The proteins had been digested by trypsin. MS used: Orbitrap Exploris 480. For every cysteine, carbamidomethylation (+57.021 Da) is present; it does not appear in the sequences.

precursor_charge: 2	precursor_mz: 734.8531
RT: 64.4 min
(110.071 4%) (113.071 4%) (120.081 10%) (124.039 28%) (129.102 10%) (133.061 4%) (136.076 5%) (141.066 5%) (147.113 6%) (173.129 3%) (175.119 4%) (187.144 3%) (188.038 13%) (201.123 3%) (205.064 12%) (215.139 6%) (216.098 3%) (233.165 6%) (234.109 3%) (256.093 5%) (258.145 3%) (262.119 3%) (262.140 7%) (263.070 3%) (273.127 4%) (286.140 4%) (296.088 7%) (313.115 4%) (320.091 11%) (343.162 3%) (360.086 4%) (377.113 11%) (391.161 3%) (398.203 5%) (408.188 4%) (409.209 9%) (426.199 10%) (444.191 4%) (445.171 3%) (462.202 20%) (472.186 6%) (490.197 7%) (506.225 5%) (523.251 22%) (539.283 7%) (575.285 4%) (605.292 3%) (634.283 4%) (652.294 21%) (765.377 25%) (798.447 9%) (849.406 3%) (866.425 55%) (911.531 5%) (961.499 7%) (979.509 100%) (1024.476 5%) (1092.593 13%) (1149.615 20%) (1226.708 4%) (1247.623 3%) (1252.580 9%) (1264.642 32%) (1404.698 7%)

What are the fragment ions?
y1+ +K 147.113, y2+ +D 262.140, y3+ +F 409.209, y4+ +N 523.251, y5+ +E 652.294, y6+ +L 765.377, y7+ +T 866.425, y8+ +L 979.509, y9+ +I 1092.593, y10+ +G 1149.615, y11+ +D 1264.642, b2+ +GM(ox) 205.064, b3+ +D 320.091, b4+ +G 377.113, b5+ +I 490.197, y1-H2O+ 129.102, y4-NH3+ 506.225, y5-H2O+ 634.283, y7-NH3+ 849.406, y8-H2O+ 961.499, y11-NH3+ 1247.623, b2-CH4SO+ 141.066, b3-CH4SO+ 256.093, b4-CH4SO+ 313.115, b5-CH4SO+ 426.199, b5-H2O+ 472.186, b6-CH4SO+ 539.283, a5+ 462.202, int. LT-CO 187.144, int. LT 215.139, int. NF 262.119, int. M(ox)D 263.070, int. DGI 286.140, int. ENF 391.161, imm F 120.081

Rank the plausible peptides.
GM(ox)DGILTLENFDK, probability 99%